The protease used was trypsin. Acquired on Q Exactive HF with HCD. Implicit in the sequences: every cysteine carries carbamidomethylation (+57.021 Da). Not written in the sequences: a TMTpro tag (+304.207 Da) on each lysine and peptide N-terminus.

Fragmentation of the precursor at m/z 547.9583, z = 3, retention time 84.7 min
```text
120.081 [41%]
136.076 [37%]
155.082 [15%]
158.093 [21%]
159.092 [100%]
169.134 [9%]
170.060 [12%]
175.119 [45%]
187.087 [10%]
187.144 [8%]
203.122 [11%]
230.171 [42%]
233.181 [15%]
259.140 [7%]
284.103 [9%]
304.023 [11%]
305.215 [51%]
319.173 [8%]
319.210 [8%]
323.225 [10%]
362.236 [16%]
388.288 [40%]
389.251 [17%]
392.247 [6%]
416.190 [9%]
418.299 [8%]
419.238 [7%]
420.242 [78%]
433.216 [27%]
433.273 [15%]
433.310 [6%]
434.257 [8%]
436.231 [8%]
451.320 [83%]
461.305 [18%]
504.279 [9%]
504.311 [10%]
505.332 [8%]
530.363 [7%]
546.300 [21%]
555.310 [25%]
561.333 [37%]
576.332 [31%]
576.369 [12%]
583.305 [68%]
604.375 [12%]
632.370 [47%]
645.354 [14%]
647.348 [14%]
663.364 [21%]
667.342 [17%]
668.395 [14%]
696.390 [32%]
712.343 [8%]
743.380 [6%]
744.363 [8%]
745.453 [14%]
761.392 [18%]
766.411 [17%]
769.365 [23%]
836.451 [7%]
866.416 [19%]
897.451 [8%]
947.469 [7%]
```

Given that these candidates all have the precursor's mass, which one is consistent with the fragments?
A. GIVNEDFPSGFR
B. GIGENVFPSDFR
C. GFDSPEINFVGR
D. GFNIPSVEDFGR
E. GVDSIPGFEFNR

Result: E, GVDSIPGFEFNR.

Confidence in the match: confident, 99%
Annotation:
mz,ion
120.08,imm. F
158.09,y1-NH3
175.12,y1
305.22,tag ion
362.24,b1
433.31,a2
436.23,y3
461.31,b2
576.33,b3
645.35,b4-H2O
663.36,b4
712.34,y5
769.37,y6
866.42,y7